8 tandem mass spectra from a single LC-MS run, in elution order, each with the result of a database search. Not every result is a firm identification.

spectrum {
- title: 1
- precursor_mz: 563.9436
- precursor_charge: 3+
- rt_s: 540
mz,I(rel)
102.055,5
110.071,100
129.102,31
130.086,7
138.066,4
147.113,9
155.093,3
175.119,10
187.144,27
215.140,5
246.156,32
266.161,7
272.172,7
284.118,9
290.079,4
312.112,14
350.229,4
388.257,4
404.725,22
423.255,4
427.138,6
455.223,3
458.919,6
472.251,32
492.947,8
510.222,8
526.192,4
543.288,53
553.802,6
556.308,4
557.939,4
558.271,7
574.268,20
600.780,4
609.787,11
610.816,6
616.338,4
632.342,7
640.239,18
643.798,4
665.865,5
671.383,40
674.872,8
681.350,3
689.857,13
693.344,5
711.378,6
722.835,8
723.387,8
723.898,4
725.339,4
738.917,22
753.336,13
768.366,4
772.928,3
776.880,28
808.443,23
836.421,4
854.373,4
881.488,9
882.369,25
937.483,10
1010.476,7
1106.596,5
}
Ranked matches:
#1 HC[Propionamide]DVNIEHKAPEAR (fairly confident)
Fragment annotation: 102.06: E immonium, 110.07: H immonium, 175.12: y1, 246.16: y2, 266.16: int HK, 284.12: a2, 290.08: int C[Propionamide]D, 312.11: b2, 404.73: y7²⁺, 427.14: b3, 455.22: y4-NH3, 472.25: y4, 510.22: b8²⁺, 543.29: y5, 557.94: p-H2O³⁺, 558.27: p-NH3³⁺, 574.27: b9²⁺, 600.78: b10-H2O²⁺, 609.79: b10²⁺, 632.34: y11²⁺, 671.38: y6, 689.86: y12²⁺, 722.84: b12²⁺, 725.34: a6, 753.34: b6, 768.37: y13-NH3²⁺, 776.88: y13²⁺, 808.44: y7, 882.37: b7, 937.48: y8

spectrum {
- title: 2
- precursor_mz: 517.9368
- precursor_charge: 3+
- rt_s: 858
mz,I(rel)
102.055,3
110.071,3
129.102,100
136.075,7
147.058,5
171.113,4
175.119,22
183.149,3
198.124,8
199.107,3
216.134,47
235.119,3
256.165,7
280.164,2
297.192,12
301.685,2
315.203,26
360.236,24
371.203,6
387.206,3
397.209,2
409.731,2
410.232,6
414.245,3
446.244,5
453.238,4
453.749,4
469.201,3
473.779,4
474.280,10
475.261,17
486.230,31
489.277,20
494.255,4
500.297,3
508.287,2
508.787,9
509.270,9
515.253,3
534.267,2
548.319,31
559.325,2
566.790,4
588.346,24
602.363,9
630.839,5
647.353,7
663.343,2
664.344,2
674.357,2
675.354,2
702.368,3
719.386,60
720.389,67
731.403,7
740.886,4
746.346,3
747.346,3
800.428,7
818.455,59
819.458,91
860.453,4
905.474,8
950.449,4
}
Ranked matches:
#1 AGYKNIC[Propionamide]EIGKER (tentative)
Fragment annotation: 102.06: E immonium, 136.08: Y immonium, 175.12: y1, 301.69: y5²⁺, 414.25: y3-H2O, 489.28: y4, 494.26: y12³⁺, 534.27: b5, 566.79: y9²⁺, 602.36: y5, 630.84: y10²⁺, 647.35: b6, 731.40: y6, 740.89: y12²⁺, 950.45: b8

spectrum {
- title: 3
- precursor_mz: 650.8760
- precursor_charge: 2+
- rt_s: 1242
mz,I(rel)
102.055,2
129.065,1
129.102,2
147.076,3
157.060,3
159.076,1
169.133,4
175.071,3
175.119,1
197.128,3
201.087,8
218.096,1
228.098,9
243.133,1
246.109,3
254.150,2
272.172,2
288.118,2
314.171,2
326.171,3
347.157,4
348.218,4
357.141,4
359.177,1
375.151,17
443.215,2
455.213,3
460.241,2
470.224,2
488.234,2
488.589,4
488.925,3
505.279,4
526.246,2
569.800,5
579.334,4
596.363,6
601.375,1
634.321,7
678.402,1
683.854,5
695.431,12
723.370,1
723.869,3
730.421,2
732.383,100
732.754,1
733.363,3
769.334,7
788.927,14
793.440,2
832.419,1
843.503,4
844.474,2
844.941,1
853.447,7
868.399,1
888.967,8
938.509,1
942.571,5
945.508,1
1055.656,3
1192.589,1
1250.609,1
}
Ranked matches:
#1 AC[Propionamide]IVLEQGLKR (tentative)
Fragment annotation: 102.06: E immonium, 175.12: y1, 218.10: a2, 359.18: b3, 601.38: y5, 730.42: y6, 843.50: y7, 942.57: y8, 1055.66: y9

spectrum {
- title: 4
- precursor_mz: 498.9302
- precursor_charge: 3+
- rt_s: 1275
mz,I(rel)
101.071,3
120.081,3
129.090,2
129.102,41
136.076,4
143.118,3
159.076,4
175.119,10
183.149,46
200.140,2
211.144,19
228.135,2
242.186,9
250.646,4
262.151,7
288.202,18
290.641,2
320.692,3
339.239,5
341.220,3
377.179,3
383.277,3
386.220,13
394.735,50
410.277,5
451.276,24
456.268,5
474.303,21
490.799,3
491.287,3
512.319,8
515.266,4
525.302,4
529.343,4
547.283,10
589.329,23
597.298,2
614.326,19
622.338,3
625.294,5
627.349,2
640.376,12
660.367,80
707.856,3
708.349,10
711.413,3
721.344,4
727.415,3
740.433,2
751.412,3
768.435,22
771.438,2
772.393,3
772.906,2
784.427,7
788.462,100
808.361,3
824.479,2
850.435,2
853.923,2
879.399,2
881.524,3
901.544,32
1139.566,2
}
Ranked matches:
#1 INKFLASC[Propionamide]GIDSR (tentative)
Fragment annotation: 120.08: F immonium, 175.12: y1, 200.14: a2, 228.14: b2, 262.15: y2, 377.18: y3, 547.28: y5, 808.36: y7, 879.40: y8, 1139.57: y10

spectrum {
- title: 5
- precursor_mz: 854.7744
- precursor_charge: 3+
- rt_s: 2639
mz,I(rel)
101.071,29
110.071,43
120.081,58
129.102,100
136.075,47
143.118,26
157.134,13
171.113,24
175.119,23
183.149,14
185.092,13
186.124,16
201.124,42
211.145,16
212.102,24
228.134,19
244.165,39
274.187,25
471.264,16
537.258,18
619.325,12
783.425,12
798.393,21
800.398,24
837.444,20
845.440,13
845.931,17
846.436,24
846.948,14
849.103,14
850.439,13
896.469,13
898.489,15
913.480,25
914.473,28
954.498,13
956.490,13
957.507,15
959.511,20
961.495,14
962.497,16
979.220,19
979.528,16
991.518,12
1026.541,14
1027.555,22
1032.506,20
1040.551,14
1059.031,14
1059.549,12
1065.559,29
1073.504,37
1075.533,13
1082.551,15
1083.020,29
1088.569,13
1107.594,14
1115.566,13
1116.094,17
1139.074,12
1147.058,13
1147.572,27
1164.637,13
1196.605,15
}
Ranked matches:
#1 GIVQTMLEKLRPACEFSPDMAPK with an M+1 precursor (doubtful)
#2 ISSFPEYGRLSHLDERELDLGK with an M+1 precursor (doubtful)
#3 GIVQ[Deamidated]TMLEKLRPACEFSPDMAPK (doubtful)
Fragment annotation under the best match: 101.07: Q immonium, 120.08: F immonium, 129.10: y1-H2O, 143.12: a2, 171.11: b2, 244.17: y2, 845.44: y15²⁺, 1082.55: y19²⁺

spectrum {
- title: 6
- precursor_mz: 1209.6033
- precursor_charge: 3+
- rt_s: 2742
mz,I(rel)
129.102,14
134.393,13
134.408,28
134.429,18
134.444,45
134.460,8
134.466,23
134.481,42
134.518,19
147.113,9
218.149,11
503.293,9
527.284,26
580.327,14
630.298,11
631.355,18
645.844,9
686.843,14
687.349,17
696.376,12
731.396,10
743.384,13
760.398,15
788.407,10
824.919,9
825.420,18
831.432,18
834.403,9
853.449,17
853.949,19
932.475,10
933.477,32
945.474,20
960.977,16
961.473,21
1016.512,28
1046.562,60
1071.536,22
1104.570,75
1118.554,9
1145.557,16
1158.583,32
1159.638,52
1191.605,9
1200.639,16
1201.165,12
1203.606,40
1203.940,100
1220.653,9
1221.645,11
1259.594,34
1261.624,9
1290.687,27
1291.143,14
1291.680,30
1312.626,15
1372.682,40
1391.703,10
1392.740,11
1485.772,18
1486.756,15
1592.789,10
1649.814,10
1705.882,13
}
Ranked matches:
#1 TVDFRNTVIIMTSNIGSQ[Deamidated]YILNEANAEQREAK (tentative)
#2 TVDFRNTVIIMTSN[Deamidated]IGSQYILNEANAEQREAK (doubtful)
Too few site-determining ions to place the modification firmly.
Fragment annotation under the best match: 129.10: y1-H2O, 147.11: y1, 218.15: y2, 503.29: y4, 580.33: b10²⁺, 630.30: y11²⁺, 631.36: y5, 645.84: b11²⁺, 686.84: y12²⁺, 687.35: y12²⁺ M+1, 696.38: b12²⁺, 743.38: y13²⁺, 760.40: y6, 788.41: b14-NH3²⁺, 824.92: y14²⁺, 831.43: y7, 834.40: b7, 853.45: b15²⁺, 853.95: b15²⁺ M+1, 933.48: b8, 945.47: y8, 961.47: y17²⁺, 1016.51: y9, 1046.56: b9, 1071.54: b19²⁺, 1118.55: y20²⁺, 1145.56: y10, 1159.64: b10, 1203.61: p-H2O³⁺, 1203.94: p-NH3³⁺, 1259.59: y11, 1290.69: b11, 1291.14: y23²⁺, 1291.68: b11 M+1, 1372.68: y12, 1485.77: y13, 1592.79: b14, 1705.88: b15

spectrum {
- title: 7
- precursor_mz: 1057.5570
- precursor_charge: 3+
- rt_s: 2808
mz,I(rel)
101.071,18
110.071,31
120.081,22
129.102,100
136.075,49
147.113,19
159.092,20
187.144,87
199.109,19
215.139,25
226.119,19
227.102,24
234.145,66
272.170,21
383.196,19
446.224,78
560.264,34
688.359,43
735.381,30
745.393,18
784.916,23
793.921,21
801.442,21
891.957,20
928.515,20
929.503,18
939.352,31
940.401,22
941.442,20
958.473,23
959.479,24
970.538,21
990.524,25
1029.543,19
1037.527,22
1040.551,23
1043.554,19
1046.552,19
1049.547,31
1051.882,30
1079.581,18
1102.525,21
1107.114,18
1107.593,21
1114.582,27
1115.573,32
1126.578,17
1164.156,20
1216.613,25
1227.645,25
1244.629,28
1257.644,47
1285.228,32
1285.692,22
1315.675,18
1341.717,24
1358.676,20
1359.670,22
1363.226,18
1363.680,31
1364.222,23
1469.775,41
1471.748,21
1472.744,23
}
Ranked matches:
#1 VCGETLNQIKWLTVILDEGQQIKNPDSK with an M+1 precursor (leaning)
#2 VCGETLN[Deamidated]QIKWLTVILDEGQQIKNPDSK (doubtful)
Fragment annotation under the best match: 101.07: Q immonium, 129.10: y1-H2O, 147.11: y1, 159.09: W immonium, 234.15: y2, 446.22: y4, 560.26: y5, 688.36: y6, 735.38: b13-NH3²⁺, 784.92: b14-NH3²⁺, 801.44: y7, 929.50: y8, 941.44: b9-NH3, 958.47: b9, 959.48: b9 M+1, 1040.55: y9-NH3, 1114.58: y10, 1358.68: y12, 1359.67: y12 M+1, 1471.75: y13, 1472.74: y13 M+1

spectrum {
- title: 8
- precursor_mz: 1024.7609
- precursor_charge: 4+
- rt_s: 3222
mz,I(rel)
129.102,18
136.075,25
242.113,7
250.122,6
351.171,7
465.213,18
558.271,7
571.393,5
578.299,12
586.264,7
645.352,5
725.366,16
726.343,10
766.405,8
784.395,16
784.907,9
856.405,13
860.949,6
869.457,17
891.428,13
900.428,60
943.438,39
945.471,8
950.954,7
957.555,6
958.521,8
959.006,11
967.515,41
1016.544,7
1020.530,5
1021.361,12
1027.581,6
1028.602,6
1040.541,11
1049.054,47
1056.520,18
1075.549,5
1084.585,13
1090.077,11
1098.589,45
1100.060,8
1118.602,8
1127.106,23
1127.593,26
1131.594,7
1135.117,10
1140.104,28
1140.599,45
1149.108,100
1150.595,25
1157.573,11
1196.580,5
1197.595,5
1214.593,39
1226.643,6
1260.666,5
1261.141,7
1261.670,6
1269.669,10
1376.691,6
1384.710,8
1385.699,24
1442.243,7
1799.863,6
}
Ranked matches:
#1 QADWDAALRGVRLDGLPVYVTPGSC[Propionamide]GLGTLSMFLNTCK (doubtful)
Fragment annotation: 129.10: y1-H2O, 136.08: Y immonium, 242.11: int PGS, 250.12: y2, 351.17: y3, 465.21: y4, 578.30: y5, 586.26: int PGSC[Propionamide]GL, 645.35: b18³⁺, 725.37: y6, 766.41: b21³⁺, 784.40: b14²⁺, 856.41: y7, 860.95: b16-NH3²⁺, 869.46: b16²⁺, 891.43: y17-H2O²⁺, 900.43: y17²⁺, 943.44: y8, 950.95: y18²⁺, 958.52: b18-H2O²⁺, 959.01: b18-NH3²⁺, 967.52: b18²⁺, 1040.54: b19-NH3²⁺, 1049.05: b19²⁺, 1056.52: y9, 1090.08: b20-NH3²⁺, 1098.59: b20²⁺, 1140.10: b21-H2O²⁺, 1140.60: b21-NH3²⁺, 1149.11: b21²⁺, 1157.57: y10, 1196.58: y11-H2O, 1214.59: y11, 1260.67: b24-H2O²⁺, 1261.14: b24-NH3²⁺, 1269.67: b24²⁺, 1376.69: b26-NH3²⁺, 1384.71: y13, 1799.86: y17

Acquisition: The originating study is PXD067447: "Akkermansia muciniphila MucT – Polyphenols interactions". Taxonomy: Akkermansia muciniphila ATCC BAA-835. Experimental condition: strain: MucT (ATCC BAA-835); material: cells; medium: basal medium; treatment: vehicle control; time: 21 h. Proteolytic enzyme: trypsin. MS instrument: Orbitrap Exploris 480 | fragmentation: HCD.